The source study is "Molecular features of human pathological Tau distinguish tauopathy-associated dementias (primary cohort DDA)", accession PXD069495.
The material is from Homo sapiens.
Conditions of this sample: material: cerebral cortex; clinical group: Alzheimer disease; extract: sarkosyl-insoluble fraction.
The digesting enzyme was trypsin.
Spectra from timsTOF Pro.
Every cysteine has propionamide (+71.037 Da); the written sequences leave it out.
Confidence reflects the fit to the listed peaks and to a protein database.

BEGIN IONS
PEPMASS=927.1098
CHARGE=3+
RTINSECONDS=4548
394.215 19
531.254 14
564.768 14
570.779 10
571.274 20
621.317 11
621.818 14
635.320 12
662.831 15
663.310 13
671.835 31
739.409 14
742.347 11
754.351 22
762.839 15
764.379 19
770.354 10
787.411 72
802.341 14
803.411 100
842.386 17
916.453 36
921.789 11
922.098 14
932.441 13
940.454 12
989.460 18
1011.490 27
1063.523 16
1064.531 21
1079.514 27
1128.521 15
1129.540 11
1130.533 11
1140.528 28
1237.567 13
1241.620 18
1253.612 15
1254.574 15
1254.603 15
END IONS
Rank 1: AYHEQLTVAEITN(deam)ACFEPANQMVK
Match confidence: leaning
Other contenders: AYHEQLTVAEITNACFEPANQMVK picked at isotope +1 - doubtful
Assignments under the best match:
| m/z | ion |
|---|---|
| 787.411 | y7 |
| 394.215 | y7(2+) |
| 916.453 | y8 |
| 1063.523 | y9 |
| 1237.567 | y10 |
| 762.839 | y13(2+) |
| 742.347 | b6 |
| 932.441 | b16(2+) |
| 1064.531 | y9+i |